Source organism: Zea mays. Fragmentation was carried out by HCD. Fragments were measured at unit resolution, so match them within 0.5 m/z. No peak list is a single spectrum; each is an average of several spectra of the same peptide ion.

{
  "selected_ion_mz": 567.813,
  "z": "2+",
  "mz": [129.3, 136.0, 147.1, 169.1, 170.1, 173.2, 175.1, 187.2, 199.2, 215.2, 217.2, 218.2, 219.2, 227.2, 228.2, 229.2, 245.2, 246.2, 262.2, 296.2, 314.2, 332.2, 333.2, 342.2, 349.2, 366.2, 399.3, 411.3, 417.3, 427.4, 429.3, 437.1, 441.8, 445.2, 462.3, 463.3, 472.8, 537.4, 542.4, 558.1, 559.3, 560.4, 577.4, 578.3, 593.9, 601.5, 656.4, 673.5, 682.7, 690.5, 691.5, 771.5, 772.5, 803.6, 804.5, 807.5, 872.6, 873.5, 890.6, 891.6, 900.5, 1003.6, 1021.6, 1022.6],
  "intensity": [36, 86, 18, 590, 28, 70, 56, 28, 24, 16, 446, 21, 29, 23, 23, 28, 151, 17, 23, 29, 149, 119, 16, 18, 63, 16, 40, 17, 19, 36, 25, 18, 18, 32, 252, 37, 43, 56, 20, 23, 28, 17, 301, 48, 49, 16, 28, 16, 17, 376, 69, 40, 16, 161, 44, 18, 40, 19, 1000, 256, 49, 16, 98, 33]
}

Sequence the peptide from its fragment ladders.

Precursor at m/z 567.813 and 2+, hence neutral mass 1133.611 Da.

The y ions, taken from the C-terminus, build up from water plus a proton (19.018):
y1 175.1: +156.1 = R
y2 262.2: +87.1 = S
y3 349.2: +87.0 = S
y4 462.3: +113.1 = L/I
y5 577.4: +115.1 = D
y6 690.5: +113.1 = L/I
y7 803.6: +113.1 = L/I
y8 890.6: +87.0 = S
y9 1021.6: +131.0 = M
Remainder from the last y ion to MH+: 113.0 = L/I

The b ladder begins at 1.007 (a proton) and is read from the N-terminus:
b2 245.2: +244.2 = a gap that may be D + E, or F + P, or L/I + M, or M(+15.99) + P (this step gives no order)
b3 332.2: +87.0 = S

The peptide LMSLLDLSSR is the match, with a theoretical mass of 1133.611 Da. These steps cannot tell L from I.

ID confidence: 0.99
Fragment annotation: 175.1: y1, 262.2: y2, 349.2: y3, 462.3: y4, 577.4: y5, 690.5: y6, 803.6: y7, 890.6: y8, 1021.6: y9, 245.2: b2, 332.2: b3, 872.6: y8-H2O, 227.2: b2-H2O, 314.2: b3-H2O, 427.4: b4-H2O, 217.2: a2, 463.3: y4 isotope, 578.3: y5 isotope, 691.5: y6 isotope, 804.5: y7 isotope, 891.6: y8 isotope, 1022.6: y9 isotope